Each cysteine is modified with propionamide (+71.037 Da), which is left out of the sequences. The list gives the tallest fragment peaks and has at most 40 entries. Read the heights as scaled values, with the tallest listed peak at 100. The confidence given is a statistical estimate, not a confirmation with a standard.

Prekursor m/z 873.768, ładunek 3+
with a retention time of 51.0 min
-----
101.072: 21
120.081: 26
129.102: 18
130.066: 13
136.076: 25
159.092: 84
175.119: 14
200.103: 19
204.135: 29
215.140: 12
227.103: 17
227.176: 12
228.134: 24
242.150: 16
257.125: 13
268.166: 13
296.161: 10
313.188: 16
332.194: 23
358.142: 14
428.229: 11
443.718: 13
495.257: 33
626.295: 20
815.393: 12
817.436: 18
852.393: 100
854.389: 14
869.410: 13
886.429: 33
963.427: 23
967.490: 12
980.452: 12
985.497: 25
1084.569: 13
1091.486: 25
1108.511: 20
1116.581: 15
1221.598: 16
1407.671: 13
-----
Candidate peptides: {"QAIAQSSEAVVQWLQQPEMYQGK": "firm"}
Modified residues: none
Elemental formula: C115H179N31O37S
Backbone bonds with an ion: 15 of 22
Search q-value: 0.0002
Measured neutral mass: 2618.282 Da
Order taken from the database: Q1-A2, A4-E8, P17-E18, G22-K23
Identified fragments: 101.072 a1+; 129.102 y1-H2O+; 136.076 Imm-Y; 159.092 Imm-W; 200.103 b2+; 204.135 y2+; 227.103 int. PE; 228.134 int. VQ; 242.150 int. LQ; 257.125 int. QQ; 296.161 b3-NH3+; 313.188 b3+; 332.194 y3+; 358.142 int. PEM; 428.229 int. QWL; 495.257 y4+; 626.295 y5+; 815.393 b8+; 852.393 y7+; 869.410 b9-NH3+; 886.429 b9+; 963.427 y8-NH3+; 980.452 y8+; 985.497 b10+; 1084.569 b11+; 1091.486 y9-NH3+; 1108.511 y9+; 1221.598 y10+; 1407.671 y11+

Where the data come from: The sample was digested using trypsin. Mass spectrometer: Q Exactive.